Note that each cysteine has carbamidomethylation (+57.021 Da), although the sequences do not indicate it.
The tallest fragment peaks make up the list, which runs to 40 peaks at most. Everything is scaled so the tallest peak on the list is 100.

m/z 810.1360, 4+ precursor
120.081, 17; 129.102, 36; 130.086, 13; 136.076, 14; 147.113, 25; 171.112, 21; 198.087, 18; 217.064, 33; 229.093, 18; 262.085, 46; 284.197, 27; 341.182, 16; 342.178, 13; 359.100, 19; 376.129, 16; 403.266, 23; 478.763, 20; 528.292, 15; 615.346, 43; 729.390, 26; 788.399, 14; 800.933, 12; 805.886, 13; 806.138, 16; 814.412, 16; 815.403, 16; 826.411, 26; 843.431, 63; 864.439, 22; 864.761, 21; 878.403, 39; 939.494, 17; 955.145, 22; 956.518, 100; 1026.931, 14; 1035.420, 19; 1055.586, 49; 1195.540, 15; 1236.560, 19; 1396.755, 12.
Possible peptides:
1. M(ox)NNGDVDLTNDRYSMVGGNLVINNPDKQK, 90%
Chemical formula: C133H217N41O49S2 | Explained intensity: 72% | Bond coverage: 12 of 28 | Species: Mus musculus | Measured neutral mass: 3236.515 Da
Explained peaks:
* 129.102 = y1-H2O
* 130.086 = y1-NH3
* 136.076 = immonium Y
* 147.113 = y1
* 198.087 = b2-CH4SO
* 229.093 = int NN
* 262.085 = b2
* 341.182 = int PDK
* 342.178 = int INN
* 359.100 = b3-NH3
* 376.129 = b3
* 403.266 = y3
* 478.763 = y8^2
* 528.292 = y9^2
* 615.346 = y5
* 729.390 = y6
* 788.399 = y21^3
* 805.886 = prec-NH3^4
* 806.138 = prec-NH3^4 M+1
* 826.411 = y7-NH3
* 843.431 = y7
* 864.439 = y23^3
* 939.494 = y8-NH3
* 956.518 = y8
* 1026.931 = b19-NH3^2
* 1055.586 = y9
* 1396.755 = y13

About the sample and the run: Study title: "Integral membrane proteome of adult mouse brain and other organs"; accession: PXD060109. Sample: Mus musculus. The sample: genotype: wild type; material: forebrain; extract: integral membrane fraction (carbonate-extracted); time: adult. The peptides result from digestion with trypsin.